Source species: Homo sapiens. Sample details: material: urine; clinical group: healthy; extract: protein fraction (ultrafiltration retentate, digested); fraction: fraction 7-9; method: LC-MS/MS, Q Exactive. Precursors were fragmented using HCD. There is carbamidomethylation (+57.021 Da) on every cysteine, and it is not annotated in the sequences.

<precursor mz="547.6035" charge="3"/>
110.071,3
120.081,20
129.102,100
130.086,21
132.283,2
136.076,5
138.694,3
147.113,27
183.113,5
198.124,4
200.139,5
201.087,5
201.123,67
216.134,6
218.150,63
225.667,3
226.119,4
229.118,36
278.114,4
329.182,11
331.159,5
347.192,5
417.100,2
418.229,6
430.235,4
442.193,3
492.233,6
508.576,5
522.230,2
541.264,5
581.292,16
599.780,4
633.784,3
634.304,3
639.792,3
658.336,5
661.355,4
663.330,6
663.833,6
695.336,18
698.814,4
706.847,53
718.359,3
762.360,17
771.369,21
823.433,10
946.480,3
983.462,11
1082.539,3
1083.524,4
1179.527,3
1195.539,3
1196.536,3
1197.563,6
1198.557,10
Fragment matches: 129.10: y1-H2O, 130.09: y1-NH3, 136.08: imm(Y), 147.11: y1, 198.12: int SK-H2O, 200.14: y2-H2O, 201.09: int AE, 201.12: a2, 216.13: int SK, 218.15: y2, 229.12: b2, 278.11: int NY, 329.18: y3-H2O, 331.16: int SKD, 347.19: y3, 418.23: y4, 492.23: y8++, 541.26: b5-H2O, 581.29: y5, 658.34: b6, 663.33: y11++, 663.83: y11++ 13C, 695.34: y6, 706.85: y12++, 762.36: y13-H2O++, 771.37: y13++, 823.43: y7, 983.46: y8, 1082.54: y9, 1197.56: y10
Suggested sequence: VESKDVCKNYAEAK
Match confidence: 99%
Close rivals: nothing close
Molecular formula: C69H113N19O25S; Calculated mass: 1639.7876 Da; Share of listed intensity explained: 84%; Precursor neutral mass: 1639.789 Da